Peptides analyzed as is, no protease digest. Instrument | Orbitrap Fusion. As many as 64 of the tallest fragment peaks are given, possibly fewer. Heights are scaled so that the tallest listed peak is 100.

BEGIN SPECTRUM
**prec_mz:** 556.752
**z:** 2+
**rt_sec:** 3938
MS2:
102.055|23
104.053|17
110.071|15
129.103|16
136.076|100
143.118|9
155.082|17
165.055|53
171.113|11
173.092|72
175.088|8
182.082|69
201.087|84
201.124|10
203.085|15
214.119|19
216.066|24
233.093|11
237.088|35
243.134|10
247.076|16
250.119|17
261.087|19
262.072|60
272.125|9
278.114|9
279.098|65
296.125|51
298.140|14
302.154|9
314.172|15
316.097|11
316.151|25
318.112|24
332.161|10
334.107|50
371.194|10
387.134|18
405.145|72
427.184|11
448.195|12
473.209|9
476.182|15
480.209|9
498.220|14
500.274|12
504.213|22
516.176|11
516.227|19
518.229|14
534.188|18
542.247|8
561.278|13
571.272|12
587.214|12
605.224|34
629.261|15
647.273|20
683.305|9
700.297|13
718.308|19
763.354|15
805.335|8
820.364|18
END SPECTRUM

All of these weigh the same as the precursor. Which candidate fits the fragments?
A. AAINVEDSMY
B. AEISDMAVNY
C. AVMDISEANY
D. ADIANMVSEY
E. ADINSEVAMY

The answer is AEISDMAVNY, option B. Ion types: b and y; matched: 1 for A, 7 for B, 4 for C, 2 for D and 1 for E.

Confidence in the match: very strong, 99%
Annotation:
m/z 102.055: Imm-E
m/z 104.053: Imm-M
m/z 136.076: Imm-Y
m/z 173.092: a2
m/z 182.082: y1
m/z 201.087: b2
m/z 278.114: y2-H2O
m/z 279.098: y2-NH3
m/z 296.125: y2
m/z 298.140: internal-ISD-H2O
m/z 302.154: internal-MAV
m/z 314.172: b3
m/z 316.097: internal-SDM-H2O
m/z 316.151: internal-ISD
m/z 318.112: internal-DMA
m/z 334.107: internal-SDM
m/z 405.145: internal-SDMA
m/z 498.220: b5-H2O
m/z 516.227: b5
m/z 629.261: b6-H2O
m/z 647.273: b6
m/z 700.297: b7-H2O
m/z 718.308: b7